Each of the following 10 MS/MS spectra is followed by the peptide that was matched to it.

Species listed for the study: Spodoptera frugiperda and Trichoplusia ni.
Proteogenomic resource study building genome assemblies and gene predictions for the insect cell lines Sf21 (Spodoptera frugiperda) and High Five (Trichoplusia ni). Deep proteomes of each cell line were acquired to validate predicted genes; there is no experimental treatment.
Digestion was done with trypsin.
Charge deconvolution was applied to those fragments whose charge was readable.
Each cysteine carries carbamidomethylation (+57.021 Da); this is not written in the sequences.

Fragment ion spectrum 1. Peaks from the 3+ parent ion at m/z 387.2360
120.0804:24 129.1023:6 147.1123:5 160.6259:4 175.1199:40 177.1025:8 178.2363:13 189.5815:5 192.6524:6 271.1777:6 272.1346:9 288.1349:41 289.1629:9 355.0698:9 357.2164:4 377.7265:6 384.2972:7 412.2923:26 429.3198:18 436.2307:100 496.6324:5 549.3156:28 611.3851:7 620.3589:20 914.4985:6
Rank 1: KLGIQAIFNR, probability 0.99
Identified fragments:
m/z 120.08: F immonium
m/z 175.12: y1
m/z 272.13: y2-NH3
m/z 289.16: y2
m/z 384.30: a4
m/z 412.29: b4
m/z 436.23: y3
m/z 549.32: y4
m/z 611.39: b6
m/z 620.36: y5

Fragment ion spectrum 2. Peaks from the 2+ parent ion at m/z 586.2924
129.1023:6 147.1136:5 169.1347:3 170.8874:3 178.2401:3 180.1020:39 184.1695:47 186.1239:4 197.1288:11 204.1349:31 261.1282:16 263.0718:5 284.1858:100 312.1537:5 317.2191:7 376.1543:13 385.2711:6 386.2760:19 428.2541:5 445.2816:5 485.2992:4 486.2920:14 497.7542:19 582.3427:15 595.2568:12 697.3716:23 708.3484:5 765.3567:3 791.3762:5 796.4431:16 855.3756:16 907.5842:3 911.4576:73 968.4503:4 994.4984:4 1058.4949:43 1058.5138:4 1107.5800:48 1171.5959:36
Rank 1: LM(ox)DVDHQIGK, probability 0.99
Identified fragments:
m/z 129.10: y1-H2O
m/z 147.11: y1
m/z 186.12: y2-H2O
m/z 197.13: b2-CH4SO
m/z 204.13: y2
m/z 261.13: b2
m/z 263.07: int M(ox)D
m/z 317.22: y3
m/z 376.15: b3
m/z 428.25: y4-NH3
m/z 445.28: y4
m/z 582.34: y5
m/z 697.37: y6
m/z 791.38: b7-CH4SO
m/z 796.44: y7
m/z 855.38: b7
m/z 911.46: y8
m/z 968.45: b8
m/z 994.50: y9-CH4SO
m/z 1058.49: y9

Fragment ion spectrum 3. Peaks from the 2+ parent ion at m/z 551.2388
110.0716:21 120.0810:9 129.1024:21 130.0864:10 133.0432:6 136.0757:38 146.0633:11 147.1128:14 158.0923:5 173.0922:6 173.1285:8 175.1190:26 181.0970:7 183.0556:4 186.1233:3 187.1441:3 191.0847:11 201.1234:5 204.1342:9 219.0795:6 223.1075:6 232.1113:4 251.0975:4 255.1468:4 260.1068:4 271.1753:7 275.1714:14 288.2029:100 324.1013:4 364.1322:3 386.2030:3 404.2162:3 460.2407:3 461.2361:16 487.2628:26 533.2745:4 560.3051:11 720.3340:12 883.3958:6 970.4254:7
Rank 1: MSYCVGEAGK, probability 0.99
Identified fragments:
m/z 129.10: y1-H2O
m/z 130.09: y1-NH3
m/z 133.04: C(cam) immonium
m/z 136.08: Y immonium
m/z 147.11: y1
m/z 186.12: y2-H2O
m/z 191.08: a2
m/z 204.13: y2
m/z 219.08: b2
m/z 275.17: y3
m/z 364.13: b3-H2O
m/z 386.20: y4-H2O
m/z 404.22: y4
m/z 461.24: y5
m/z 560.31: y6
m/z 720.33: y7
m/z 883.40: y8
m/z 970.43: y9

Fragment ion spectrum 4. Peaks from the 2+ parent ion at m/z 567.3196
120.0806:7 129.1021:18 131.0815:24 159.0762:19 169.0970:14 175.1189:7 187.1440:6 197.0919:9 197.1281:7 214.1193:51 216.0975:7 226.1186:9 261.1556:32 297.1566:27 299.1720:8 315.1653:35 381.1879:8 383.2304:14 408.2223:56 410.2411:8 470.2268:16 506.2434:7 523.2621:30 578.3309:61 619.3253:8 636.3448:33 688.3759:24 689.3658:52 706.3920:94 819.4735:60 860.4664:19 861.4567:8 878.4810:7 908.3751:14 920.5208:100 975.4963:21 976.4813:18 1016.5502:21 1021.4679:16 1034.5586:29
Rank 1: VNTIQGLFNK, probability 0.99
Identified fragments:
m/z 120.08: F immonium
m/z 129.10: y1-H2O
m/z 197.09: b2-NH3
m/z 214.12: b2
m/z 216.10: int NT
m/z 261.16: y2
m/z 297.16: b3-H2O
m/z 299.17: int IQG
m/z 315.17: b3
m/z 408.22: y3
m/z 410.24: y7++
m/z 578.33: y5
m/z 689.37: y6-NH3
m/z 706.39: y6
m/z 819.47: y7
m/z 920.52: y8
m/z 1016.55: y9-H2O
m/z 1034.56: y9

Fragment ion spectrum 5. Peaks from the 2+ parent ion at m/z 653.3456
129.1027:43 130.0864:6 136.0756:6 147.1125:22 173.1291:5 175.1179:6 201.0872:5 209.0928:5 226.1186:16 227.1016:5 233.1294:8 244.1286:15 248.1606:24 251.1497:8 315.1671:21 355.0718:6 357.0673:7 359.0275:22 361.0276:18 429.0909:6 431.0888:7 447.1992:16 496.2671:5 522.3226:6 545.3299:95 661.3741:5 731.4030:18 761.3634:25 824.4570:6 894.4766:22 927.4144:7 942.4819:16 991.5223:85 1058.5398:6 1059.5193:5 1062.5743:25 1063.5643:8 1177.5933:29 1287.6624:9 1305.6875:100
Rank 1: KDAPYWPSLTK, probability 0.99
Identified fragments:
m/z 129.10: y1-H2O
m/z 130.09: y1-NH3
m/z 136.08: Y immonium
m/z 147.11: y1
m/z 226.12: b2-H2O
m/z 227.10: b2-NH3
m/z 244.13: b2
m/z 248.16: y2
m/z 315.17: b3
m/z 496.27: y8++
m/z 545.33: y5
m/z 731.40: y6
m/z 761.36: b6
m/z 894.48: y7
m/z 991.52: y8
m/z 1058.54: b9
m/z 1062.57: y9
m/z 1177.59: y10
m/z 1305.69: parent

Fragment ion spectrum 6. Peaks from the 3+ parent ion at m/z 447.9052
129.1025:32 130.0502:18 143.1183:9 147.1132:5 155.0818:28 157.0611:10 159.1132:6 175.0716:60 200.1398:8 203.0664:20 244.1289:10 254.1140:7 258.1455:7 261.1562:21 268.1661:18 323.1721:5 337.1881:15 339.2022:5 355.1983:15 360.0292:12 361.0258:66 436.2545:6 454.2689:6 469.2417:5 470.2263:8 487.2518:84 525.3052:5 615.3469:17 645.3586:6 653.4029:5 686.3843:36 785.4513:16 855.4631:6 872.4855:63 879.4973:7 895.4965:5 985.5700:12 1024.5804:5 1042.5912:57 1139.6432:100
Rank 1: DSPGLSVAKPENK, probability 0.99
Identified fragments:
m/z 129.10: y1-H2O
m/z 147.11: y1
m/z 155.08: int PG
m/z 175.07: a2
m/z 200.14: int AK
m/z 203.07: b2
m/z 244.13: y4++
m/z 258.15: int GLS
m/z 261.16: y2
m/z 268.17: int PGL
m/z 337.19: int KPE-H2O
m/z 355.20: int KPE
m/z 454.27: int PGLSV
m/z 469.24: y4-H2O
m/z 470.23: b5
m/z 487.25: y4
m/z 525.31: int PGLSVA
m/z 615.35: y5
m/z 686.38: y6
m/z 785.45: y7
m/z 855.46: b9
m/z 872.49: y8
m/z 985.57: y9
m/z 1024.58: y10-H2O
m/z 1042.59: y10
m/z 1139.64: y11

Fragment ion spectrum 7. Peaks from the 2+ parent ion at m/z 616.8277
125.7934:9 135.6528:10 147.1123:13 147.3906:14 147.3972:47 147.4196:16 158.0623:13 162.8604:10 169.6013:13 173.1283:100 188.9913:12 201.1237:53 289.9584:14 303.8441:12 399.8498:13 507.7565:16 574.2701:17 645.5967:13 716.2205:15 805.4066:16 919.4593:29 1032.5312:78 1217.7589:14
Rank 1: TVLNTQESNVK, probability 0.90
Identified fragments:
m/z 147.11: y1
m/z 173.13: a2
m/z 201.12: b2
m/z 507.76: y9-H2O++
m/z 805.41: y7
m/z 919.46: y8
m/z 1032.53: y9

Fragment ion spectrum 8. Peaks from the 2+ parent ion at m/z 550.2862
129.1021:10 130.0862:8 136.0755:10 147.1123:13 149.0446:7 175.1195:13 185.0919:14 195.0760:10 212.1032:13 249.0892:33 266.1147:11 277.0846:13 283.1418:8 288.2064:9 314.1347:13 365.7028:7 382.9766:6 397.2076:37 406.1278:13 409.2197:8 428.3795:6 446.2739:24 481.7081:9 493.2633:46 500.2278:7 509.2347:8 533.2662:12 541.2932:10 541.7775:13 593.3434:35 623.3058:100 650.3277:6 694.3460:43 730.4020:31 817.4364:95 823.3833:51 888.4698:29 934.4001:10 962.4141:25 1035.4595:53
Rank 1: NPASHFGTLR, probability 0.99
Identified fragments:
m/z 175.12: y1
m/z 195.08: b2-NH3
m/z 212.10: b2
m/z 266.11: b3-NH3
m/z 283.14: b3
m/z 288.21: y2
m/z 365.70: y6++
m/z 409.22: y7++
m/z 446.27: y4
m/z 493.26: y9++
m/z 541.78: parent-NH3++
m/z 593.34: y5
m/z 730.40: y6
m/z 817.44: y7
m/z 888.47: y8

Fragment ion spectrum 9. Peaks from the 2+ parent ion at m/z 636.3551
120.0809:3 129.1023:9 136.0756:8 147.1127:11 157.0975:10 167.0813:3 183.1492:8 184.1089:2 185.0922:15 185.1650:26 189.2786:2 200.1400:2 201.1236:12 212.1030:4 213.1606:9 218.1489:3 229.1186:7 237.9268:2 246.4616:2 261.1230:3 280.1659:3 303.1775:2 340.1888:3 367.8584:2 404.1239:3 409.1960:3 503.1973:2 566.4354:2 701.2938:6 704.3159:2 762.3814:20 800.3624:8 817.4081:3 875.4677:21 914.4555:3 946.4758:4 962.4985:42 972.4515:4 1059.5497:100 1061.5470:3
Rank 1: VLPSICNEVLK, probability 0.99
Identified fragments:
m/z 129.10: y1-H2O
m/z 147.11: y1
m/z 157.10: int PS-CO
m/z 167.08: int PS-H2O
m/z 185.09: int PS
m/z 185.17: a2
m/z 201.12: int SI
m/z 213.16: b2
m/z 229.12: int EV
m/z 404.12: int CNE
m/z 701.29: int PSICNE
m/z 762.38: y6
m/z 875.47: y7
m/z 962.50: y8
m/z 1059.55: y9

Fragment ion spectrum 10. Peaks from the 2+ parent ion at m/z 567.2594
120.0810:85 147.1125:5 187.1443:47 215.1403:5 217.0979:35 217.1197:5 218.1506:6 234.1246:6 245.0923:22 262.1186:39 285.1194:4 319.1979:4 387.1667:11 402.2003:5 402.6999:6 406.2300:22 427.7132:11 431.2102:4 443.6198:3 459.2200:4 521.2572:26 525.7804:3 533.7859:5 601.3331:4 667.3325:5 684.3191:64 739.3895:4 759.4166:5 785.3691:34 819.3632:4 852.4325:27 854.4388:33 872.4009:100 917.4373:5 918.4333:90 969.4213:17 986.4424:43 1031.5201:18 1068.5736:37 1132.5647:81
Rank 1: FNSTYDSTAK, probability 0.99
Identified fragments:
m/z 120.08: F immonium
m/z 147.11: y1
m/z 218.15: y2
m/z 234.12: a2
m/z 245.09: b2-NH3
m/z 262.12: b2
m/z 319.20: y3
m/z 406.23: y4
m/z 521.26: y5
m/z 684.32: y6
m/z 785.37: y7
m/z 872.40: y8
m/z 969.42: y9-NH3
m/z 986.44: y9